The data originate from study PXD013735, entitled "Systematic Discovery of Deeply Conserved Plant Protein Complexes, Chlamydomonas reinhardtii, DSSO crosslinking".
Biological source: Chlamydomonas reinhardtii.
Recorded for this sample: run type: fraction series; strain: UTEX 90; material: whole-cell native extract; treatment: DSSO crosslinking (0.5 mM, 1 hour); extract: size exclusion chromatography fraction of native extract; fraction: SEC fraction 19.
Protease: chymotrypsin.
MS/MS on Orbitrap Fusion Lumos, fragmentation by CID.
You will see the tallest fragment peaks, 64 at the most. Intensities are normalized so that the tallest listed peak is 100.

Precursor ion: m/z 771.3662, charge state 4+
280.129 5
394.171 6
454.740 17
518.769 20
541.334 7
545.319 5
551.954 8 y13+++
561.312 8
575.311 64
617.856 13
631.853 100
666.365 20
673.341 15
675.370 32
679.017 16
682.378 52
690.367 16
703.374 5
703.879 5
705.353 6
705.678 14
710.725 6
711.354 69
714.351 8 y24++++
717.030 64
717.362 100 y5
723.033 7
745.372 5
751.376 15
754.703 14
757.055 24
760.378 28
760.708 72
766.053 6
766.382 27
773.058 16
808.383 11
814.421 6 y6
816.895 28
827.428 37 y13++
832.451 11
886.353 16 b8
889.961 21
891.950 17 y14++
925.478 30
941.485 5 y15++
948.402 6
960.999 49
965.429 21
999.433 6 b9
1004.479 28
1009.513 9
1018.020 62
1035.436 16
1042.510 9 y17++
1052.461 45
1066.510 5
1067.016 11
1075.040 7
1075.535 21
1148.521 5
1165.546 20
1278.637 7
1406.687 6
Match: [+42.0106]-ADGREEGEIDSVEPDFSKKHPLENRW
Est. probability: 0.90
Close rivals: none
Elemental formula: C133H200N38O47
Theoretical neutral mass: 3081.4428 Da
Precursor mass error: -2.3 ppm
Bonds covered: 8 of 25
From protein: eIF-4F 25 kDa subunit (CHLRE_03g199900v5, A8IXR5)
Organism: Chlamydomonas reinhardtii
Neutral mass: 3081.436 Da